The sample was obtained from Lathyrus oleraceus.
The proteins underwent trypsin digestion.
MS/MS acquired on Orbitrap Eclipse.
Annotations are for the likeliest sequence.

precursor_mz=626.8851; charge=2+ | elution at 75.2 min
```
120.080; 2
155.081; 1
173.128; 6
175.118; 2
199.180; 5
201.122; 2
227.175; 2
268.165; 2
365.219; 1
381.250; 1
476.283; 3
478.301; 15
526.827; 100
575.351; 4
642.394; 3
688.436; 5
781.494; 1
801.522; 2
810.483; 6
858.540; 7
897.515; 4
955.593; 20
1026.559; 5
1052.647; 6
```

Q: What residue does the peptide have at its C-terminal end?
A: R, arginine.

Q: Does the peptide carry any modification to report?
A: No reportable modification.

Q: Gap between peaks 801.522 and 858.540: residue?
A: The interval measures 57.018 and matches glycine (G), residue mass 57.021.

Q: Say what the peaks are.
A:
175.12 → y(1)+
476.28 → y(4)+
575.35 → y(5)+
688.44 → y(6)+
801.52 → y(7)+
858.54 → y(8)+
955.59 → y(9)+
478.30 → y(9)++
1052.65 → y(10)+
526.83 → y(10)++
201.12 → b(2)+
173.13 → a(2)+
155.08 → PG internal
199.18 → LL-CO internal
227.18 → LL internal
268.17 → PGL internal
365.22 → LPPG internal
381.25 → PGLL internal

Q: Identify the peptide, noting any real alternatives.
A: SLPPGLLVTTVR (very high, 99%)

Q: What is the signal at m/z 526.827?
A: The signal at m/z 526.827 is annotated y(10)++: the last 10 residues (PPGLLVTTVR), charge 2+.

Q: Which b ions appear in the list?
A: b2.

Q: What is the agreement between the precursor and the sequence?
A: Error +0.5 ppm vs. calculated m/z 626.8848.

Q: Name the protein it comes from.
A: GST C-terminal domain-containing protein (KIW84_061748, A0A9D4W6N9, Pisum sativum), residues 69 to 80.